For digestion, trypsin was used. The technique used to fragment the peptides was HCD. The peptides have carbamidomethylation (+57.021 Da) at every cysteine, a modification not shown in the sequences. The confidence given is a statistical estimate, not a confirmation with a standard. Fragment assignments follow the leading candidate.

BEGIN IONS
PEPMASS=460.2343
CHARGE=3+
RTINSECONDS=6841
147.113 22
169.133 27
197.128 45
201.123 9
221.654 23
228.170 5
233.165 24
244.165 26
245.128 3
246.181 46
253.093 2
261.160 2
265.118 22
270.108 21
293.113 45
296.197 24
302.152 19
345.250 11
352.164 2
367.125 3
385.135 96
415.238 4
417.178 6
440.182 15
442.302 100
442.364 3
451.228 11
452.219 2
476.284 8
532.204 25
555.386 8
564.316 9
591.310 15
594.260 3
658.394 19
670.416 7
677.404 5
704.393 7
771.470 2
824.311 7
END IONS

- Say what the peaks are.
  147.11 -> y1, 169.13 -> internal PV-CO, 197.13 -> internal PV, 221.65 -> y4 2+, 228.17 -> y2-H2O, 245.13 -> internal FP, 246.18 -> y2, 265.12 -> a2, 270.11 -> internal PGD, 293.11 -> b2, 296.20 -> internal PVV, 302.15 -> internal FPG, 345.25 -> y3, 385.14 -> internal PGDD, 417.18 -> internal FPGD, 440.18 -> b3, 442.30 -> y4, 555.39 -> y5, 594.26 -> b5, 670.42 -> y6, 824.31 -> b7

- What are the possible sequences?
  YEFPGDDIPVVK
Probability correct: 99%
Close rivals: -

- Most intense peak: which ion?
  m/z 442.302 is assigned as y4, that is, the last 4 residues (PVVK), charge 1+.

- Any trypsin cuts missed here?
  Zero missed sites.